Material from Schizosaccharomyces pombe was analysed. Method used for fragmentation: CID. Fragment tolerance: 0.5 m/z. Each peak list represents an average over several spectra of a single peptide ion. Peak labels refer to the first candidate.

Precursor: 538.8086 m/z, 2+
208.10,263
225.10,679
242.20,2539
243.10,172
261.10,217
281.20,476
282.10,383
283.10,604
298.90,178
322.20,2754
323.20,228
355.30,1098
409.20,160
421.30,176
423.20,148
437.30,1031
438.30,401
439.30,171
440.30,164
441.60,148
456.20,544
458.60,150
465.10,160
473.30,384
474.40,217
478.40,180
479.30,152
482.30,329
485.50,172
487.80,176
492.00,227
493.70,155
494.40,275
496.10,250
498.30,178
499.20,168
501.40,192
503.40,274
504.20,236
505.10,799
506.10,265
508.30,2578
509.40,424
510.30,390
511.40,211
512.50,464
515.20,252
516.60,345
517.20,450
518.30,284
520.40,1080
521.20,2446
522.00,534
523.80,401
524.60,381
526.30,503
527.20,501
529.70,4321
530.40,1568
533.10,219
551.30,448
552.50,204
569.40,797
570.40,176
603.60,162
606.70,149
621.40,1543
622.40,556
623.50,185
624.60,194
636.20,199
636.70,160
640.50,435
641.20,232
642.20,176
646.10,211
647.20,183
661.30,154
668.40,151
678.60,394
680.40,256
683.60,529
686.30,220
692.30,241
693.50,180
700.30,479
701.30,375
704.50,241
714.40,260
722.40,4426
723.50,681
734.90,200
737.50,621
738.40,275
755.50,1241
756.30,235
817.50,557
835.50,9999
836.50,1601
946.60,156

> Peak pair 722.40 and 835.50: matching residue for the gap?
The gap equals 113.10 and corresponds to leucine or isoleucine (L/I), which has a residue mass of 113.08.

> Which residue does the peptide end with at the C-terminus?
Arginine, written R.

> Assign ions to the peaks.
225.10 -> b2-NH3+ | 242.20 -> b2+ | 322.20 -> y2+ | 355.30 -> b3+ | 437.30 -> y3+ | 508.30 -> y4+ | 509.40 -> y4+ isotope | 529.70 -> parent-H2O++ | 551.30 -> b5-H2O+ | 569.40 -> b5+ | 570.40 -> b5+ isotope | 621.40 -> y5+ | 640.50 -> b6+ | 704.50 -> y6-H2O+ | 722.40 -> y6+ | 723.50 -> y6+ isotope | 737.50 -> b7-H2O+ | 755.50 -> b7+ | 817.50 -> y7-H2O+ | 835.50 -> y7+ | 836.50 -> y7+ isotope

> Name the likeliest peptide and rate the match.
LQLTLADFR
Probability: 0.99

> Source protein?
Pescadillo homolog (ppp1, O60164), residues 26 to 34.

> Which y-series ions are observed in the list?
y2, y3, y4, y5, y6 and y7.

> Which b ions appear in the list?
b2, b3, b5, b6 and b7.

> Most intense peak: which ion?
Ion: y7+. m/z: 835.50. Corresponds to the last 7 residues (LTLADFR), charge 1+.